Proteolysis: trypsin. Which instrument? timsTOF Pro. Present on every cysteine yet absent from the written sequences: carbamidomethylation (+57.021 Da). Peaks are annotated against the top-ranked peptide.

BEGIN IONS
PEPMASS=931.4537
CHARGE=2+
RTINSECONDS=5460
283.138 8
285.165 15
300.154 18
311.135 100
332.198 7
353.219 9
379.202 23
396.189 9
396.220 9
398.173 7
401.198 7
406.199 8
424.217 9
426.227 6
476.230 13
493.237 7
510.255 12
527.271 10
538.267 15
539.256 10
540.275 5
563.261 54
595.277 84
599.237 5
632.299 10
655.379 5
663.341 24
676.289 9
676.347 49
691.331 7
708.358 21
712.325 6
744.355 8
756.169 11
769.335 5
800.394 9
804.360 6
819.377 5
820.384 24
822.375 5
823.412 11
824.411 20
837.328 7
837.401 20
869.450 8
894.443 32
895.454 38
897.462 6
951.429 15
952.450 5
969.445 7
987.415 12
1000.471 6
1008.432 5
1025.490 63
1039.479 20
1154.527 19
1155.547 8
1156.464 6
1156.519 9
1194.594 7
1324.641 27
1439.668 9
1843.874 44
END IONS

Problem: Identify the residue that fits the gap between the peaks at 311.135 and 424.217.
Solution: Gap 113.082: leucine or isoleucine (L/I), residue mass 113.084.

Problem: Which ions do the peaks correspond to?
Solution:
476.230 → y4+
563.261 → y5+ +S
676.347 → y6+ +L
823.412 → y7+ +F
894.443 → y8+ +A
1025.490 → y9+ +M
1154.527 → y10+ +E
1324.641 → y12+ +GL
311.135 → b3+ +[Gln->pyro-Glu]-QAQ
424.217 → b4+ +I
538.267 → b5+ +N
595.277 → b6+ +G
708.358 → b7+ +L
837.401 → b8+ +E
1039.479 → b10+ +MA
406.199 → b4-H2O+
691.331 → b7-NH3+
820.384 → b8-NH3+
951.429 → b9-NH3+
1439.668 → b14-H2O+
283.138 → a3+
396.220 → a4+
300.154 → int GLE
401.198 → int LSAE

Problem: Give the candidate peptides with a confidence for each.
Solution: [Gln->pyro-Glu]-QAQINGLEMAFLSAEEK
Confidence: firm

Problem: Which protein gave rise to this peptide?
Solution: Adenosine deaminase (add, P22333), residues 307 to 323.

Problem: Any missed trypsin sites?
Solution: Missed sites: 0.